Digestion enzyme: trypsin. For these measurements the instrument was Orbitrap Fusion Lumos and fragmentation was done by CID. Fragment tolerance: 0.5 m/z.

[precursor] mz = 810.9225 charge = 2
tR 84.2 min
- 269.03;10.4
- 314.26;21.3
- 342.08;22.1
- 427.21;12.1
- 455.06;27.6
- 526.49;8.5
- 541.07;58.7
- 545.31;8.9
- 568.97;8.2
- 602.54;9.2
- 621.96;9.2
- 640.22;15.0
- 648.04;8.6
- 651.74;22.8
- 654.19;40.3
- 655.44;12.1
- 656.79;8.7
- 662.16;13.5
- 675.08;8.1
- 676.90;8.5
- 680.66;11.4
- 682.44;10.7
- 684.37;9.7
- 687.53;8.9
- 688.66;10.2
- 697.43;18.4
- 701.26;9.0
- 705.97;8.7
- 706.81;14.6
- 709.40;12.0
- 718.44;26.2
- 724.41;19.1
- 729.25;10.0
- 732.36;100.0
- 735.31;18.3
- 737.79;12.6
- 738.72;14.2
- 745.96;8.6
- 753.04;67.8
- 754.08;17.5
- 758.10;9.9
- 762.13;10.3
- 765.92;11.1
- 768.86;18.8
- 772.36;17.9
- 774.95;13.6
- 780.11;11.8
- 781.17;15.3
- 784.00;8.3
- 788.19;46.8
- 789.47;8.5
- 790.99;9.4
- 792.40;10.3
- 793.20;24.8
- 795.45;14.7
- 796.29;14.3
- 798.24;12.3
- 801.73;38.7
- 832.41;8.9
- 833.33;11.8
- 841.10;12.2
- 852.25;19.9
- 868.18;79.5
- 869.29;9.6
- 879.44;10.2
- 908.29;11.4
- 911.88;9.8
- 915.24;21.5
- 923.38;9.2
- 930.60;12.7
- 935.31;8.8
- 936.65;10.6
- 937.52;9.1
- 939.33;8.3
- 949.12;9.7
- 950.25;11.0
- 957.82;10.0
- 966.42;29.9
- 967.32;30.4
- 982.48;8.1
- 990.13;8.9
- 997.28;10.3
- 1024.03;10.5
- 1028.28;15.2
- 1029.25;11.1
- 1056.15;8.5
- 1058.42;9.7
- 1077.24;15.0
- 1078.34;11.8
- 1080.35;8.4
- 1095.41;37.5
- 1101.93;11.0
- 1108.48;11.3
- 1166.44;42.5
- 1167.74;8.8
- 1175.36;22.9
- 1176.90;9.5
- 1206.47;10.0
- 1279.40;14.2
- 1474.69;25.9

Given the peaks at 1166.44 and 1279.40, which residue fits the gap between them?
The observed gap, 112.96, agrees with the residue mass of leucine or isoleucine (L/I), 113.08.

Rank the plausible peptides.
1. C(nem)IIAENVVIGEHAK, probability 0.99

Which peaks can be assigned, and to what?
b_2+ = 342.08 | b_3+ = 455.06 | y_5+ = 541.07 | y_12++ = 640.22 | y_6+ = 654.19 | parent-H2O++ = 801.73 | y_8+ = 852.25 | b_7+ = 868.18 | b_7+ isotope = 869.29 | b_8-NH3+ = 950.25 | y_9+ = 966.42 | b_8+ = 967.32 | b_9+ = 1080.35 | y_10+ = 1095.41 | y_11+ = 1166.44 | y_12+ = 1279.40

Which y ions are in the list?
y5, y6, y8, y9, y10, y11 and y12.